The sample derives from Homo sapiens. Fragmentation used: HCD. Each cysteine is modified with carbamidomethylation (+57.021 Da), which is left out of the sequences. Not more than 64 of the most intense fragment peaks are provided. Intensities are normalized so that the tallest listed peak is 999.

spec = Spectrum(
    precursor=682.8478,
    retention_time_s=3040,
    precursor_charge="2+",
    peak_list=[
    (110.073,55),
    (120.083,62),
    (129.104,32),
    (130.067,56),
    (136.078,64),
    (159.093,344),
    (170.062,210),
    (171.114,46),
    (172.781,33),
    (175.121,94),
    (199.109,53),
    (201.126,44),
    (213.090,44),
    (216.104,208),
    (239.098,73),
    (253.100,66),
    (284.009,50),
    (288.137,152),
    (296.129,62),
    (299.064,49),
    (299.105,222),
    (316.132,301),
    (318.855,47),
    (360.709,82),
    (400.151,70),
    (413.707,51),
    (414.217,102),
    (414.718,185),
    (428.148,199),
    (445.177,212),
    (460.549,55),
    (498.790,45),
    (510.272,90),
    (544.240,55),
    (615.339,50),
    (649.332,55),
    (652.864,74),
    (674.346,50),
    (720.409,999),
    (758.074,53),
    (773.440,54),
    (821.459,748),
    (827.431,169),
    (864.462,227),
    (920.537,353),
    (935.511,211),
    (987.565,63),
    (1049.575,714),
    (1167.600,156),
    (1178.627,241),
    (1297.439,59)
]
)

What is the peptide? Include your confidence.
WEEVTPLTFSR
Confidence: 0.99

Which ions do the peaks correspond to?
720.409: y6
821.459: y7
1049.575: y9
920.537: y8
159.093: imm(W)
316.132: b2
1178.627: y10
445.177: b3
288.137: a2
175.121: y1
510.272: y4
360.709: y6^2
120.083: imm(F)
544.240: b4
199.109: internal TP
674.346: p-NH3^2
171.114: internal TP-CO
201.126: internal VT

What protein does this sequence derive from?
Stromelysin-1 (MMP3, P08254), residues 141 to 151; it is shared, with other genes numbering 1.

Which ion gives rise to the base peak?
m/z: 720.409 | Ion: y6 | Description: the last 6 residues (PLTFSR), charge 1+